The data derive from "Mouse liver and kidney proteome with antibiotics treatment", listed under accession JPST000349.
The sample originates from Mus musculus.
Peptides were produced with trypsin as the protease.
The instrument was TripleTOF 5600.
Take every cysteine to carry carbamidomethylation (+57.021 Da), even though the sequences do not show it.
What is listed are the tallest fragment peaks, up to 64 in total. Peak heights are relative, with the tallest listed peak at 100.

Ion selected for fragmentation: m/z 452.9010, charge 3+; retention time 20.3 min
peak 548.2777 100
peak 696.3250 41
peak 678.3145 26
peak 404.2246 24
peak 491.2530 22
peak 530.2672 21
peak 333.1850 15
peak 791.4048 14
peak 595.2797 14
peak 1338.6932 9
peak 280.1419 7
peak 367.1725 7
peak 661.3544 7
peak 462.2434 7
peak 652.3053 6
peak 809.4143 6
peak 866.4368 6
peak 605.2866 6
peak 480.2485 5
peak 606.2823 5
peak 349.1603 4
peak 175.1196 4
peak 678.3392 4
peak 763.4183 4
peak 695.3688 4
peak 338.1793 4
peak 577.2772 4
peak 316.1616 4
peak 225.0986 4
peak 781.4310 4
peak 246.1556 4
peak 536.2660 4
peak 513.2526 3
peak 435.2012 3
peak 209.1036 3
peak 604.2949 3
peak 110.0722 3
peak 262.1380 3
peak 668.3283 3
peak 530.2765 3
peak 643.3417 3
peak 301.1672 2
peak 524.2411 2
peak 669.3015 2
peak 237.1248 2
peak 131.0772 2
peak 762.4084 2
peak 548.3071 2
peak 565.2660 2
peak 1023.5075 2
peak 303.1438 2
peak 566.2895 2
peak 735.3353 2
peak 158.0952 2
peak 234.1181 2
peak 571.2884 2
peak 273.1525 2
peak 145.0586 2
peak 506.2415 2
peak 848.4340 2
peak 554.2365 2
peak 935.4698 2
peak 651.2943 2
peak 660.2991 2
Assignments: {"175.1196": "y1 +R", "246.1556": "y2 +A", "333.1850": "y3 +S", "404.2246": "y4 +A", "491.2530": "y5 +S", "548.2777": "y6 +G", "661.3544": "y7 +L", "762.4084": "y8 +T", "280.1419": "b3 +AAH", "367.1725": "b4 +S", "480.2485": "b5 +I", "595.2797": "b6 +D", "696.3250": "b7 +T", "809.4143": "b8 +L", "866.4368": "b9 +G", "158.0952": "y1-NH3", "316.1616": "y3-NH3", "237.1248": "y5-H2O++", "530.2672": "y6-H2O", "643.3417": "y7-H2O", "530.2765": "y11-H2O++", "349.1603": "b4-H2O", "462.2434": "b5-H2O", "577.2772": "b6-H2O", "678.3145": "b7-H2O", "791.4048": "b8-H2O", "848.4340": "b9-H2O", "935.4698": "b10-H2O", "209.1036": "internal-AH", "225.0986": "internal-HS", "338.1793": "internal-HSI", "110.0722": "imm(H)"}
Possible identities:
1. AAHSIDTLGSASAR [high]
Mods: none | Monoisotopic mass: 1355.6793 Da | Mass error: +1.3 ppm | Intensity explained: 79% | Bond coverage: 11 of 13 | Protein match: Acyl-CoA dehydrogenase family member 11 (Acad11, Q80XL6) | Residues: 690-703 | Residues whose order the peaks leave open: A1-H3